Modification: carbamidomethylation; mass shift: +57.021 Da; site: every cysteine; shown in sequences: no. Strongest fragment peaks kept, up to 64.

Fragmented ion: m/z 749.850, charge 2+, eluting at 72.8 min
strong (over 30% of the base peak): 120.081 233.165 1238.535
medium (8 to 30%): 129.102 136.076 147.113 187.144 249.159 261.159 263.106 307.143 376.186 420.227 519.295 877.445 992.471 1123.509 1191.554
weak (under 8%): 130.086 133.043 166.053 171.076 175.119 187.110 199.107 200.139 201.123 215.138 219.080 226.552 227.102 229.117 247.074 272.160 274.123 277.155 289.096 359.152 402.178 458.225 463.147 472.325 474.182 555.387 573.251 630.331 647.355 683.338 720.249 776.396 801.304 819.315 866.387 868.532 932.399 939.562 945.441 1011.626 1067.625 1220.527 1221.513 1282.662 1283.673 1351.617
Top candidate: FLDMDTEQVLCK, 99%
PTMs: only the fixed ones
Theoretical neutral mass: 1497.6844 Da
Share of listed intensity explained: 68%
Neutral mass: 1497.685 Da
Termini: one end was not made by the enzyme
Order taken from the database: none
Explained peaks: 120.08 F immonium, 233.17 a2, 1238.54 y10, 376.19 b3, 307.14 y2, 261.16 b2, 420.23 y3, 992.47 y8, 129.10 y1-H2O, 877.45 y7, 1123.51 y9, 519.30 y4, 147.11 y1, 647.36 y5, 776.40 y6, 219.08 int DM-CO, 130.09 y1-NH3, 133.04 C(cam) immonium, 274.12 int LC, 229.12 int LD, 630.33 y5-NH3, 474.18 int DTEQ, 1351.62 y11, 247.07 int DM, 1220.53 y10-H2O, 463.15 int DMDT, 1221.51 y10-NH3, 201.12 int LD-CO, 458.23 int TEQV

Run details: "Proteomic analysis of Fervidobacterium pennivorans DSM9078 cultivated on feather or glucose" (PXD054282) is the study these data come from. The biological source of the sample is Fervidobacterium pennivorans DSM 9078. For digestion, trypsin was used. The mass spectrometer was Orbitrap Exploris 480.